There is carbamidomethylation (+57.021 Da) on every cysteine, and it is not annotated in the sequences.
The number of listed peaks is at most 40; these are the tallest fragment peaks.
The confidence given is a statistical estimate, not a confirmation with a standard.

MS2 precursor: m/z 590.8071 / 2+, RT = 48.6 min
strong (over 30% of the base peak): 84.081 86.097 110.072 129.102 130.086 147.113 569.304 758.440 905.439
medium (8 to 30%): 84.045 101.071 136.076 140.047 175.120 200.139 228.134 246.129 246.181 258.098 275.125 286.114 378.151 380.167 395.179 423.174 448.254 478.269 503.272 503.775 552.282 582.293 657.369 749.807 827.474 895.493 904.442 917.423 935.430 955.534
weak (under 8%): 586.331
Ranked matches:
1. [Carbamyl]-NQHPNTSLVK (about even, 40%)
2. something else (about even, 60%)
Precursor neutral mass: 1179.600 Da
What each peak is:
| m/z | ion |
|---|---|
| 84.045 | Imm-Q-NH3 |
| 84.081 | Imm-K-NH3 |
| 86.097 | Imm-L/I |
| 101.071 | Imm-Q |
| 110.072 | Imm-H |
| 129.102 | y1-H2O |
| 130.086 | y1-NH3 |
| 147.113 | y1 |
| 246.181 | y2 |
| 286.114 | b2 |
| 395.179 | a3 |
| 423.174 | b3 |
| 448.254 | y8²⁺ |
| 503.272 | y9-H2O²⁺ |
| 582.293 | parent-NH3²⁺ |
| 758.440 | y7 |
| 895.493 | y8 |
| 917.423 | b8-H2O |
| 935.430 | b8 |

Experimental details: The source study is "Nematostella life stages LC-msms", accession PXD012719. This one is from Nematostella vectensis. The peptides result from digestion with trypsin. The instrument in this experiment was Q Exactive; ions were fragmented by HCD.